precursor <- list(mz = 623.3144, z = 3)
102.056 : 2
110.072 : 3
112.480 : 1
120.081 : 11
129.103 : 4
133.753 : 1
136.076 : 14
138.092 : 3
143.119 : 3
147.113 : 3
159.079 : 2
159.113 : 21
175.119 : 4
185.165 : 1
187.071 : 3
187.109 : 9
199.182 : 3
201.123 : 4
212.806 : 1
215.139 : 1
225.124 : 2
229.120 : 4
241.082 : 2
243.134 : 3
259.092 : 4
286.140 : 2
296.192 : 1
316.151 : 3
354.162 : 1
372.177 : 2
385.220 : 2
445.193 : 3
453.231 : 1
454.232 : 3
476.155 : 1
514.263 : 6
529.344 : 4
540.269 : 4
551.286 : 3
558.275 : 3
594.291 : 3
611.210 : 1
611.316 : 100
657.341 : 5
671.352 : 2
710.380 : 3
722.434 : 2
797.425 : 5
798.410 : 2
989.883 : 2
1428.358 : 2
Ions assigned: 175.119 = y1 +R, 385.220 = y3 +N(-nh3)I, 514.263 = y4 +E, 611.316 = y5 +P, 710.380 = y6 +V, 797.425 = y7 +S, 187.109 = b2 +SV, 316.151 = b3 +E, 445.193 = b4 +E, 558.275 = b5 +L, 657.341 = b6 +V, 594.291 = y5-NH3, 540.269 = b5-H2O, 159.113 = a2, 187.071 = int. AD, 201.123 = int. VE-CO, 215.139 = int. EL-CO, 225.124 = int. EL-H2O, 229.120 = int. VE, 241.082 = int. EE-H2O, 243.134 = int. EL, 259.092 = int. EE, 286.140 = int. VAD, 372.177 = int. EEL, 102.056 = imm. E
Suggested sequence: SVEELVADLDSVPEN(-nh3)IR
Confidence: 0.70
Lower-ranked matches: none

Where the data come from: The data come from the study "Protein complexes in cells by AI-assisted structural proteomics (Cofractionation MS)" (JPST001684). The sample was prepared from Bacillus subtilis subsp. subtilis str. 168. Protein cleavage by trypsin. Acquisition was done on Q Exactive.